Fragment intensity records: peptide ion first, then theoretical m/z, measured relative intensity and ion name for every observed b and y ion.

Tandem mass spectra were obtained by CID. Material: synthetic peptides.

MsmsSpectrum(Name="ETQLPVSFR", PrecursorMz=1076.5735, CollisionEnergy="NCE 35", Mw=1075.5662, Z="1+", peak_list=[(947.531, 999, "y8"), (902.462, 20, "b8"), (846.483, 70, "y7"), (755.393, 10, "b7"), (718.425, 100, "y6"), (668.361, 20, "b6"), (605.341, 150, "y5"), (569.293, 20, "b5"), (508.288, 20, "y4"), (472.240, 20, "b4"), (409.219, 30, "y3"), (359.156, 20, "b3")])

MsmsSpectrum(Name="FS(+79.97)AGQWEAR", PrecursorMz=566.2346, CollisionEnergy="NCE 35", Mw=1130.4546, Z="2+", peak_list=[(984.393, 220, "y8"), (957.350, 110, "b8"), (886.313, 250, "b7"), (817.395, 719, "y7"), (757.271, 120, "b6"), (746.358, 949, "y6"), (689.337, 220, "y5"), (571.191, 40, "b5"), (561.278, 440, "y4"), (492.700, 180, "y8++"), (443.133, 270, "b4"), (409.201, 170, "y7++"), (386.111, 230, "b3"), (375.199, 689, "y3"), (373.683, 70, "y6++"), (345.172, 150, "y5++"), (315.074, 440, "b2"), (281.143, 30, "y4++"), (246.156, 999, "y2"), (175.119, 320, "y1")])

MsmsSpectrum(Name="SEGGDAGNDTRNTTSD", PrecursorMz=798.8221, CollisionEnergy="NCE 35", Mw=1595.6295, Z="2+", peak_list=[(1380.562, 117, "y14"), (1376.567, 85, "b14"), (1323.541, 53, "y13"), (1275.520, 383, "b13"), (1266.519, 138, "y12"), (1174.472, 213, "b12"), (1151.492, 670, "y11"), (1080.455, 882, "y10"), (1060.429, 542, "b11"), (1023.434, 213, "y9"), (909.391, 425, "y8"), (904.328, 74, "b10"), (803.280, 21, "b9"), (794.364, 32, "y7"), (755.306, 181, "y15++"), (732.303, 617, "b15++"), (693.316, 351, "y6"), (690.785, 999, "y14++"), (688.787, 765, "b14++"), (688.253, 149, "b8"), (662.274, 351, "y13++"), (638.263, 191, "b13++"), (633.763, 53, "y12++"), (587.740, 74, "b12++"), (576.250, 21, "y11++"), (574.210, 106, "b7"), (537.215, 138, "y5"), (530.718, 42, "b11++"), (517.189, 85, "b6"), (455.199, 11, "y8++"), (446.152, 330, "b5"), (423.172, 85, "y4"), (331.125, 21, "b4"), (322.124, 159, "y3"), (274.103, 32, "b3")])

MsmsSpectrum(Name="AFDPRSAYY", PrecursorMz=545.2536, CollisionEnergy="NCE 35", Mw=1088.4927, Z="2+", peak_list=[(908.426, 709, "b8"), (871.394, 879, "y7"), (756.367, 999, "y6"), (745.363, 270, "b7"), (674.326, 20, "b6"), (659.315, 20, "y5"), (587.294, 30, "b5"), (509.735, 130, "y8++"), (503.214, 20, "y4"), (454.717, 340, "b8++"), (436.201, 90, "y7++"), (378.687, 20, "y6++"), (345.145, 220, "y2"), (334.140, 400, "b3"), (219.113, 310, "b2"), (182.081, 270, "y1")])